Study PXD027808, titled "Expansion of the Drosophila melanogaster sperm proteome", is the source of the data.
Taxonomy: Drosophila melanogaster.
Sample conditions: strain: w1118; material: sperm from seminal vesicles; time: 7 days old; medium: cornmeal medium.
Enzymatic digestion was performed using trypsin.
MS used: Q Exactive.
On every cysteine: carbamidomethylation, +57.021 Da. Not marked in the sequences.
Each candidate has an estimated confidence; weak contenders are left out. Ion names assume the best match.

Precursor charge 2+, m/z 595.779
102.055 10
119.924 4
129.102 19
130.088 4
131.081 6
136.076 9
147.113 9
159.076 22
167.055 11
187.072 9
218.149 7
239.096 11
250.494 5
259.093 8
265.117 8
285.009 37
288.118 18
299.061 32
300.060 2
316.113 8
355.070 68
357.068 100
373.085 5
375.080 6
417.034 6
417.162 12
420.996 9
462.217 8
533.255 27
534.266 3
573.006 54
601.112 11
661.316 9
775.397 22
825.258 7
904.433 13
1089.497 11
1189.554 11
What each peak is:
y1 +K	147.113
y4 +AED	462.217
y5 +A	533.255
y6 +Q	661.316
y10	1089.497
b2 +TG	159.076
b3 +E	288.118
b4 +E	417.162
y1-H2O	129.102
y1-NH3	130.088
a2	131.081
int. GEE	316.113
imm. E	102.055
Likeliest peptide: TGEELQAAEDK
Confidence: 99%
Theoretical neutral mass: 1189.5463 Da
Share of listed intensity explained: 26%
Backbone bonds with an ion: 8 of 10
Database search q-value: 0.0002
Neutral mass: 1189.543 Da